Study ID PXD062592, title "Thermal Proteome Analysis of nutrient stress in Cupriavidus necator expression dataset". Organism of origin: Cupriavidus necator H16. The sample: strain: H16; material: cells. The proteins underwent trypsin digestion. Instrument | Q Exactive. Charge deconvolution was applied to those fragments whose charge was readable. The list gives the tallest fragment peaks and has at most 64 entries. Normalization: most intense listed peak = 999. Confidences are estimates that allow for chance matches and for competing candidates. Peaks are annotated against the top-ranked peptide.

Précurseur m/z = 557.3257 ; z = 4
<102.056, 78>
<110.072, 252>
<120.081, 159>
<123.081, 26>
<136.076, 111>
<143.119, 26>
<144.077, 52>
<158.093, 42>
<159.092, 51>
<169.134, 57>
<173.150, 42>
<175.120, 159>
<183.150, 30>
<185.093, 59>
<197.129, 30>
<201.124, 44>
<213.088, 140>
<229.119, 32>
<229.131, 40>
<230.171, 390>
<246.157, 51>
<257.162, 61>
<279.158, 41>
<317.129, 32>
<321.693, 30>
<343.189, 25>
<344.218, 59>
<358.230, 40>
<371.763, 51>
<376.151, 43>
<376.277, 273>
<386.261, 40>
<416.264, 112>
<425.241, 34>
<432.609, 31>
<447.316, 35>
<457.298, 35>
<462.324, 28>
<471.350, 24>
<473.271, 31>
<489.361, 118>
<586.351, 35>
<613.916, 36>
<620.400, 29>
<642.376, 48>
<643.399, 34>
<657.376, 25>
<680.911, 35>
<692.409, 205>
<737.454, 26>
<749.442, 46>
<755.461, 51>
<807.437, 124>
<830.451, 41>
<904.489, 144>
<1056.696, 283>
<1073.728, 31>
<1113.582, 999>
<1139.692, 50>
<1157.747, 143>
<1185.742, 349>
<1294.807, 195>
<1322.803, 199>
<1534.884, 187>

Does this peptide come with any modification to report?
Yes. To be listed: a TMT 6/10/11-plex tag on the N-terminus and a TMT 6/10/11-plex tag on K5.

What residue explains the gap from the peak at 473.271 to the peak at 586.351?
That is a gap of 113.080, so it matches leucine or isoleucine (L/I) (residue mass 113.084).

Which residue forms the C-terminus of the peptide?
Arginine (R)

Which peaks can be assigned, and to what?
* 175.120 = y1
* 246.157 = y2
* 416.264 = y4
* 692.409 = y6
* 807.437 = y7
* 904.489 = y8
* 473.271 = b2
* 586.351 = b3
* 1056.696 = b5
* 1185.742 = b6
* 1322.803 = b7
* 1534.884 = b9
* 158.093 = y1-NH3
* 229.131 = y2-NH3
* 1157.747 = a6
* 1294.807 = a7
* 376.151 = PDY internal
* 737.454 = LK(tmt)EH internal
* 102.056 = immonium E
* 110.072 = immonium H
* 136.076 = immonium Y
* 159.092 = immonium W
* 230.171 = tag ion

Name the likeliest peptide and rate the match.
  (tmt)-WGLLK(tmt)EHPDYLAVAR 99%

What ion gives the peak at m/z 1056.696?
m/z 1056.696 is labelled b5, which refers to the first 5 residues (WGLLK), charge 1+.